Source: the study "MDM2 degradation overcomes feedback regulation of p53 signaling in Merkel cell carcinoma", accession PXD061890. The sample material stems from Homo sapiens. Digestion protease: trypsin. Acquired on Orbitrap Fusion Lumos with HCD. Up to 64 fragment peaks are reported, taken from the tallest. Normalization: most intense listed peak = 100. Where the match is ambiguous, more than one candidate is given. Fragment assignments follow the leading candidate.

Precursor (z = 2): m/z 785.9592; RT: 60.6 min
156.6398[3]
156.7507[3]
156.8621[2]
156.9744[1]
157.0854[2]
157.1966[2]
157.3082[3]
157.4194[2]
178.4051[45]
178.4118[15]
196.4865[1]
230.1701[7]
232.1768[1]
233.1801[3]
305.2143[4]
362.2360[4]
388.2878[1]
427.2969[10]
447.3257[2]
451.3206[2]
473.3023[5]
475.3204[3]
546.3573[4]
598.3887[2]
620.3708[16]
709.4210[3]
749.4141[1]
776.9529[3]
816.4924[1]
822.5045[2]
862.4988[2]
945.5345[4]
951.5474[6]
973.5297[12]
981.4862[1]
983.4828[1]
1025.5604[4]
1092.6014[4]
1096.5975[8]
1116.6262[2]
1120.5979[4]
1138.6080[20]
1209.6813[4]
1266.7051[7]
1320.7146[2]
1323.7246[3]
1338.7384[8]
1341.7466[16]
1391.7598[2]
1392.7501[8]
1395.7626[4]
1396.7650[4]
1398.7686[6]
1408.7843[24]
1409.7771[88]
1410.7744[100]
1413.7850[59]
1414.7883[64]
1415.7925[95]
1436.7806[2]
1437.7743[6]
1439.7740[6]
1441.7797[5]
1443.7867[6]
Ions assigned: 451.3206 y1 +K(+304.21) | 598.3887 y2 +F | 749.4141 y3 +E(+21.98) | 862.4988 y4 +I | 1025.5604 y5 +Y | 1096.5975 y6 +A | 1209.6813 y7 +I | 362.2360 b1 +(+304.21)-G | 475.3204 b2 +I | 546.3573 b3 +A | 709.4210 b4 +Y | 822.5045 b5 +I | 973.5297 b6 +E(+21.98) | 1120.5979 b7 +F | 447.3257 a2 | 945.5345 a6 | 1092.6014 a7 | 776.9529 prec-H2O^2 | 305.2143 cleaved tag
Candidate: (+304.21)-GIAYIEFK(+304.21), carrying a sodium ion in place of a proton (+21.982 Da) at an undetermined site, probability 40%; alternatively other, probability 60%
Precursor neutral mass: 1569.904 Da